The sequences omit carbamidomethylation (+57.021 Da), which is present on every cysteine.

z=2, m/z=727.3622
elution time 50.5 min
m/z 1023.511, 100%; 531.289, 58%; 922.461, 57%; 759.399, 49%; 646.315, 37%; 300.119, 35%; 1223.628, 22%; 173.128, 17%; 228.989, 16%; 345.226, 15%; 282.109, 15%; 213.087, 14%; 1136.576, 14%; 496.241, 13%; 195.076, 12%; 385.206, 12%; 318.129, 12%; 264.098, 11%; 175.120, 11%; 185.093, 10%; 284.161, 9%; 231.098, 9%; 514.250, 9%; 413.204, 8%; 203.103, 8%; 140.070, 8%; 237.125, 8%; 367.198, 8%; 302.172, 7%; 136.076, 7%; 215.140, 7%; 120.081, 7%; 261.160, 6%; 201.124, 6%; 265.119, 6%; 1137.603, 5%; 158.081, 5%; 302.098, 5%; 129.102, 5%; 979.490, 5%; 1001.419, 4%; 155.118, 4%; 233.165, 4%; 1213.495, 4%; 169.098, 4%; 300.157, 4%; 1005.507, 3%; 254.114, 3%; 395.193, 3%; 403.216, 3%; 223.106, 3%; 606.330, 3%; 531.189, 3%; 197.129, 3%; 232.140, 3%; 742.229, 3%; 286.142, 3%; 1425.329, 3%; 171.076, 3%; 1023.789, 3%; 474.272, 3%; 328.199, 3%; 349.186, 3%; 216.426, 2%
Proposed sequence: ETSITYIDGELGR (0.99)
Molecular formula: C62H100N16O24
Error: +0.1 ppm
Bond coverage: 11 of 12
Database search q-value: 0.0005
Precursor neutral mass: 1452.710 Da
Order taken from the database: E1-T2
Matched peaks:
imm(Y)	136.08
internal-SI-CO	173.13
y1	175.12
internal-IT-H2O	197.13
internal-SI	201.12
a2	203.10
b2-H2O	213.09
internal-IT	215.14
b2	231.10
y2	232.14
internal-TY-CO	237.13
internal-TY	265.12
internal-TSI-H2O	284.16
internal-IDG	286.14
b3-H2O	300.12
internal-GEL	300.16
internal-DGE	302.10
internal-TSI	302.17
b3	318.13
y3-NH3	328.20
y3	345.23
internal-TSIT	403.22
b4-H2O	413.20
y4	474.27
b5-H2O	514.25
y5	531.29
y6	646.32
y7	759.40
y8	922.46
y9-H2O	1005.51
y9	1023.51
y11	1223.63

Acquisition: Enzyme used for proteolysis: trypsin. Instrument: Orbitrap Exploris 480, HCD.